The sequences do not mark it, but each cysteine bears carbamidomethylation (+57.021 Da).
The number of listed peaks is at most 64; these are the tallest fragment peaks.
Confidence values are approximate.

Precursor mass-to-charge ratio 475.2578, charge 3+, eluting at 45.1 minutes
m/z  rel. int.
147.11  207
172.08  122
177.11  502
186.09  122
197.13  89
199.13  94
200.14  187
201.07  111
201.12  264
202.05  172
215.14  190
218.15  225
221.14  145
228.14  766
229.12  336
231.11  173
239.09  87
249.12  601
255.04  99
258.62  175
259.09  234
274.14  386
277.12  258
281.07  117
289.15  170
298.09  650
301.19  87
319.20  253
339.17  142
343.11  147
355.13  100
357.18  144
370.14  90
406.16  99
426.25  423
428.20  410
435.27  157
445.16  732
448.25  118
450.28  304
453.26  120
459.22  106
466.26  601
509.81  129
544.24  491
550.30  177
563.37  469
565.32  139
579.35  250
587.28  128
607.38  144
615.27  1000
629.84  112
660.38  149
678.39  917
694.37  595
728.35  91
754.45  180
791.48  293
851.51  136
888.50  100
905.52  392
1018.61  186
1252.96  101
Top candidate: FEELNIDLFRK (99%)
Molecular formula: C66H102N16O19
Theoretical neutral mass: 1422.7507 Da
Intensity explained: 35%
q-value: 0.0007
Protein's organism: Arabidopsis thaliana
Measured neutral mass: 1422.752 Da
Peak assignments: y1 = 147.11, y3 = 450.28, y4 = 563.37, y5 = 678.39, y6 = 791.48, y7 = 905.52, y7^2 = 453.26, y8 = 1018.61, y8^2 = 509.81, b2 = 277.12, b3 = 406.16, y5-H2O = 660.38, y7-NH3 = 888.50, y9-H2O^2 = 565.32, y10-H2O^2 = 629.84, b5-H2O = 615.27, b6-H2O = 728.35, a2 = 249.12, int(ELN-H2O) = 339.17, int(ELN) = 357.18

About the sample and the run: The sample under study is from Arabidopsis thaliana. Proteins were cut into peptides with trypsin.